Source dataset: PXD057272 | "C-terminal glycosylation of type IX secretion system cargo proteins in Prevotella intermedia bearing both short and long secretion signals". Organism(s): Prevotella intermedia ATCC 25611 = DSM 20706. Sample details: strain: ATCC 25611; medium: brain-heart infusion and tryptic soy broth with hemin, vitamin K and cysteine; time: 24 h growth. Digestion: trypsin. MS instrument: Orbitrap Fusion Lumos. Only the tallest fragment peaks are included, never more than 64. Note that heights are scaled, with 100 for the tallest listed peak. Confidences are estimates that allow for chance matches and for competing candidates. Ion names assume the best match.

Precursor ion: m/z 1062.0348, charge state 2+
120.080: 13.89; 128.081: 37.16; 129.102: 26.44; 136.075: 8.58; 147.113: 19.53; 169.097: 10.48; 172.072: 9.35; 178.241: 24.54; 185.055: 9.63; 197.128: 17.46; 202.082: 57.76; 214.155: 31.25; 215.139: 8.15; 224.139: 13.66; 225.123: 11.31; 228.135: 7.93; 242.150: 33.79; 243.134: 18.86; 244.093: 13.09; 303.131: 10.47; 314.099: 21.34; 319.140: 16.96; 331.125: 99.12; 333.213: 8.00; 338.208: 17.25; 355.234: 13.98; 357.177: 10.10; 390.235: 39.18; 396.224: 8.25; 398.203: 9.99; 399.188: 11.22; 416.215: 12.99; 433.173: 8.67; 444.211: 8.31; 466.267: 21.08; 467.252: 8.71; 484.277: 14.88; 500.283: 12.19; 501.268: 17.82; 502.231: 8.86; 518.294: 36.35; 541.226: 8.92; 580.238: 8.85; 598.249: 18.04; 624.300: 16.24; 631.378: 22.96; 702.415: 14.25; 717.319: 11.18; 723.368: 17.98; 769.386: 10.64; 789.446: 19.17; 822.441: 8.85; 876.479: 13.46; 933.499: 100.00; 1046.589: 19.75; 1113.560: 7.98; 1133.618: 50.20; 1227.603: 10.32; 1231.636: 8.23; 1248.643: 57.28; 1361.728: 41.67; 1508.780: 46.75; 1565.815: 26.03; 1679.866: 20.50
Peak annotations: y1 +K at 147.113 | y3 +SV at 333.213 | y4 +G at 390.235 | y5 +Q at 518.294 | y6 +I at 631.378 | y7 +A at 702.415 | y8 +S at 789.446 | y9 +S at 876.479 | y10 +G at 933.499 | y10^2 at 467.252 | y11 +I at 1046.589 | y12 +S at 1133.618 | y13 +D at 1248.643 | y14 +L at 1361.728 | y16 +GF at 1565.815 | y17 +N at 1679.866 | b2 +SN at 202.082 | b3 +E at 331.125 | b4 +I at 444.211 | y1-18 at 129.102 | y5-18 at 500.283 | y5-17 at 501.268 | b2-17 at 185.055 | b3-17 at 314.099 | b5-17 at 541.226 | b6-17 at 598.249 | a3 at 303.131 | a4 at 416.215 | int(NG) at 172.072 | int(EI-28) at 215.139 | int(EI-18) at 225.123 | int(IN) at 228.135 | int(EI) at 243.134 | int(NE) at 244.093 | int(NGF) at 319.140 | int(NEI) at 357.177 | F immonium at 120.080
Peptide matches:
- SNEINGFLDSIGSSAIQGSVK (0.99)
Modified residues: none
Calculated monoisotopic mass: 2122.0542 Da
Precursor mass error: +0.4 ppm
Matched intensity: 67%
Backbone bonds with an ion: 17 of 20
Organism: Prevotella intermedia
Observed mass: 2122.055 Da
Apparently also in the isolation window: QLIEMPALNYQVVNEYAK (2+), giving b2 at 242.150 | b3 at 355.234 | b4 at 484.277 | y5 at 624.300 | y6 at 723.368 | y7 at 822.441 | y9 at 1113.560 | y10 at 1227.603 | y13 at 1508.780